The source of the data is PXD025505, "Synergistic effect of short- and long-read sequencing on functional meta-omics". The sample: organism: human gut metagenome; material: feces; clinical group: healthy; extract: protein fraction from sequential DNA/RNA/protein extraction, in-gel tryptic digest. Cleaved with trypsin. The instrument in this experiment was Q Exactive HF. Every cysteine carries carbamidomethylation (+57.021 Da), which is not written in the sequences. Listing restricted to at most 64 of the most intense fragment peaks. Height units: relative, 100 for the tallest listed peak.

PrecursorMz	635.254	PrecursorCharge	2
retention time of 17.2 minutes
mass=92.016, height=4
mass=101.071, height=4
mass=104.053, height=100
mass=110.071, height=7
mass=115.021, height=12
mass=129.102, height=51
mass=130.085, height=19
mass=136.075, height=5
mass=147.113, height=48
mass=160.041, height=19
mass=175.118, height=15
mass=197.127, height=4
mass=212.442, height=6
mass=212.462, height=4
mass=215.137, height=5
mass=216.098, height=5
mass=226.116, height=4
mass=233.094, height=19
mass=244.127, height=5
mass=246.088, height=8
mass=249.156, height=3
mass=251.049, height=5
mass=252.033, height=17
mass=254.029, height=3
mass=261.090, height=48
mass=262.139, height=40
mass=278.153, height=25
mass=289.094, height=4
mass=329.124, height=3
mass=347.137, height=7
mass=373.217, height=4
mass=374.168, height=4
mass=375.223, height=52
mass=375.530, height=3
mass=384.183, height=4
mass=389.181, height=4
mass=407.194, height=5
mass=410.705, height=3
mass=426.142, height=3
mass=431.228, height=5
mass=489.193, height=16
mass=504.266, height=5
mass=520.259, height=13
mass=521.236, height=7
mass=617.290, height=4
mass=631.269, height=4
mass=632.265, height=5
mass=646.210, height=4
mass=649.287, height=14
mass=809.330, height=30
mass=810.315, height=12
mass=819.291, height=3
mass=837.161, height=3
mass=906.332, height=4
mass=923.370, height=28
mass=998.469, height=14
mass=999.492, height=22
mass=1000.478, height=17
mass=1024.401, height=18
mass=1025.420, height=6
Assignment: GGMTNCQNEMK
Confidence: 99%
Close rivals: none found
Modifications: only the fixed ones
Matched intensity: 47%
Bonds covered: 8 of 10
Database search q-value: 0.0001
Observed mass: 1268.493 Da
Identified fragments: 147.113 is y1; 278.153 is y2; 407.194 is y3; 521.236 is y4; 649.287 is y5; 809.330 is y6; 923.370 is y7; 1024.401 is y8; 246.088 is b3; 347.137 is b4; 129.102 is y1-H2O; 130.085 is y1-NH3; 389.181 is y3-H2O; 632.265 is y5-NH3; 906.332 is y7-NH3; 329.124 is b4-H2O; 101.071 is imm(Q); 104.053 is imm(M)